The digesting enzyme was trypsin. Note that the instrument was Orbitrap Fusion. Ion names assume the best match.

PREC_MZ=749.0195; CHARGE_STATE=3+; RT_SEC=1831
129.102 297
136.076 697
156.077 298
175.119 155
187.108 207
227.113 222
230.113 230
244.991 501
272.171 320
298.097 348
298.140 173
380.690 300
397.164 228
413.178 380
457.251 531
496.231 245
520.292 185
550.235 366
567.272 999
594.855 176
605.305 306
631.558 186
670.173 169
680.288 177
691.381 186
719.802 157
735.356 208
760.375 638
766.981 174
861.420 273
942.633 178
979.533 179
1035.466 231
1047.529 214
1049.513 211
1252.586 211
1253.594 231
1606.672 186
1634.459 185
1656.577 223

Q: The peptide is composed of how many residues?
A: The peptide has 22 residues.

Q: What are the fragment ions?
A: {"156.077": "y(1) +H", "227.113": "y(2) +A", "413.178": "y(4) +AD", "550.235": "y(5) +H", "760.375": "y(7) +PL", "380.690": "y(7)++", "861.420": "y(8) +T", "1047.529": "y(10) +SV", "298.097": "b(2) +HC[+57.0215]", "397.164": "b(3) +V", "496.231": "b(4) +V", "567.272": "b(5) +A", "735.356": "b(7) +PA", "1035.466": "b(11)", "187.108": "int(SV)", "298.140": "int(PAE)", "605.305": "int(PLHADA)", "136.076": "immonium Y"}

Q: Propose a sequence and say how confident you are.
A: HC[+57.0215]VVAPAEGGGYSVTPLHADAH
Assignment confidence: 99%